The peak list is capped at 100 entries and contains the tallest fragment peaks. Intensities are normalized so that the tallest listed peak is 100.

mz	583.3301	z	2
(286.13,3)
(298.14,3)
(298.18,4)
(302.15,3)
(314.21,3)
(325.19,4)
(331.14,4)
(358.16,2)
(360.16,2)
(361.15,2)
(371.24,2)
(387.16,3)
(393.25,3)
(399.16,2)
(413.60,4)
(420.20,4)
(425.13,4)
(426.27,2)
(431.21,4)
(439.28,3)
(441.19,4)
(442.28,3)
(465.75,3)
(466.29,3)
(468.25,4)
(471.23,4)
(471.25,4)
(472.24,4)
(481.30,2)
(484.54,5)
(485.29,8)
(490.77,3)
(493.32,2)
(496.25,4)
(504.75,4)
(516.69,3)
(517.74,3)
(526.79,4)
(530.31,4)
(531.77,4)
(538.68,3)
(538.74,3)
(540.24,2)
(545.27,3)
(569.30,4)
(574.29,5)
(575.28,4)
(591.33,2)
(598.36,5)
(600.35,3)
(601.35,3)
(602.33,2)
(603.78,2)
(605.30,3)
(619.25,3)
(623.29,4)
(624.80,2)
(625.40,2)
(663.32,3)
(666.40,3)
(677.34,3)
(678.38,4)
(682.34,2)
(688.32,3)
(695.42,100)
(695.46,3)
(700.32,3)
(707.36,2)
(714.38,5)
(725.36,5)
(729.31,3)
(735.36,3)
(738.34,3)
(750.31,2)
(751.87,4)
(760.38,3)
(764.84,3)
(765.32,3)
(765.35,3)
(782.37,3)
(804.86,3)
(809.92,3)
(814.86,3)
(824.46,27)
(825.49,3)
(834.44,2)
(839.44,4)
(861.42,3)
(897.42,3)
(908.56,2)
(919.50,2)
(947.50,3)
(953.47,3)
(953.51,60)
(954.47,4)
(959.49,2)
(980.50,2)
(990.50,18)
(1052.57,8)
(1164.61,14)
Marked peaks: y3 +PVR at 371.24 | y4 +N at 485.29 | y5 +L at 598.36 | y6 +P at 695.42 | y7 +E at 824.46 | y8 +E at 953.51 | y9 +V at 1052.57 | y9²⁺ at 526.79 | b4 at 471.25 | y4-NH3 at 468.25 | y6-NH3 at 678.38 | a3 at 314.21 | PLN internal at 325.19 | VEE internal at 358.16
Candidates:
1. LVEEPLNPVR, probability 99%
Explained intensity: 45%
Cleavages seen: 7 of 9

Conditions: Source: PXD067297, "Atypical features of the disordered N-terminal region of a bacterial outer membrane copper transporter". Sample species: Caulobacter vibrioides NA1000. Recorded for this sample: strain: NA1000; medium: PYE. Proteins were cut into peptides with trypsin. The measurements were made on timsTOF Pro.